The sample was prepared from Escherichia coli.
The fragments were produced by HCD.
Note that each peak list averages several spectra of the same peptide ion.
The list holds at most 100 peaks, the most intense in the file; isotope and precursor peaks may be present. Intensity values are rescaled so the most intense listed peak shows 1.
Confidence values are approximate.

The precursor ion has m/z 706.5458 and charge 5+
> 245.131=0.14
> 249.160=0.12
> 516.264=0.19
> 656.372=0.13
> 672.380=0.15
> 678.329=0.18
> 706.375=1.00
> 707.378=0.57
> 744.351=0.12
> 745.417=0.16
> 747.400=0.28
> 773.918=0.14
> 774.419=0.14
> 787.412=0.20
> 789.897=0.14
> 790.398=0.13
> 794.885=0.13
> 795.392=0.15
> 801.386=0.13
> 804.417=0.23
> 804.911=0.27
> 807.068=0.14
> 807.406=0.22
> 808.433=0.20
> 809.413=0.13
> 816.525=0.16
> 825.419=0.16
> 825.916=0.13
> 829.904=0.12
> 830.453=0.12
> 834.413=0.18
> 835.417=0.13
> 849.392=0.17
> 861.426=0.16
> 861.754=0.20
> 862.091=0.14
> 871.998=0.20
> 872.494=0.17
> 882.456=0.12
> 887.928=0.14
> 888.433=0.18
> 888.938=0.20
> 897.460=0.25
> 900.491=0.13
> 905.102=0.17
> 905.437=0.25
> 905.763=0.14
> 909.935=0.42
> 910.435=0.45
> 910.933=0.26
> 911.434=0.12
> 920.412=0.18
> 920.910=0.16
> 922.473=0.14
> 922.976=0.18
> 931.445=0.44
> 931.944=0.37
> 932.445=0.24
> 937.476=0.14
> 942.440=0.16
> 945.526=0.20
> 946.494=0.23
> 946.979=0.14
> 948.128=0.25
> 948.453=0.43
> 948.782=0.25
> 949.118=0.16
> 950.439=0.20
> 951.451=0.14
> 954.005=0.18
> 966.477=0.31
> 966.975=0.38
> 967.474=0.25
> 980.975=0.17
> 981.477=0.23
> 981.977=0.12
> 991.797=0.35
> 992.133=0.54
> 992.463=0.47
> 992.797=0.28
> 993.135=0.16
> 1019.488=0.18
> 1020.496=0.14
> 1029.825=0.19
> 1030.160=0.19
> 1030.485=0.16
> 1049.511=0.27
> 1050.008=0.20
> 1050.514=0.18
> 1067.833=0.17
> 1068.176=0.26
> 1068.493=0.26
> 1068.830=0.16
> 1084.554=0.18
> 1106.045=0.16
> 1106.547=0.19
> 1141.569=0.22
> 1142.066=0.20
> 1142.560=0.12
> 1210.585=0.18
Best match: TIIDIMEMYHALHVSWSNLQDQQSIDERR (prob. 0.99)
Formula: C152H238N44O49S2
Theoretical neutral mass: 3527.6926 Da
Matched intensity: 45%
Protein match: UPF0304 protein YfbU (yfbU, P0A8W8)
Organism: Escherichia coli
Ions assigned: 516.26: y(8)^2, 794.89: y(13)^2, 887.93: y(14)^2, 931.45: y(15)^2, 980.98: y(16)^2, 1049.51: y(17)^2, 1106.05: y(18)^2, 1141.57: y(19)^2, 807.07: y(20)^3, 861.43: y(21)^3, 905.10: y(22)^3, 948.13: y(23)^3, 991.80: y(24)^3, 1067.83: y(26)^3, 834.41: b(14)^2, 825.42: b(14)-H2O^2, 795.39: y(13)^2 isotope, 807.41: y(20)^3 isotope, 825.92: b(14)-H2O^2 isotope, 861.75: y(21)^3 isotope, 862.09: y(21)^3 2nd isotope, 888.43: y(14)^2 isotope, 888.94: y(14)^2 2nd isotope, 905.44: y(22)^3 isotope, 905.76: y(22)^3 2nd isotope, 931.94: y(15)^2 isotope, 932.45: y(15)^2 2nd isotope, 948.45: y(23)^3 isotope, 948.78: y(23)^3 2nd isotope, 949.12: y(23)^3 3rd isotope, 981.48: y(16)^2 isotope, 981.98: y(16)^2 2nd isotope, 992.13: y(24)^3 isotope, 992.46: y(24)^3 2nd isotope, 992.80: y(24)^3 3rd isotope, 1050.01: y(17)^2 isotope, 1050.51: y(17)^2 2nd isotope, 1068.18: y(26)^3 isotope, 1068.49: y(26)^3 2nd isotope, 1068.83: y(26)^3 3rd isotope, 1106.55: y(18)^2 isotope, 1142.07: y(19)^2 isotope, 1142.56: y(19)^2 2nd isotope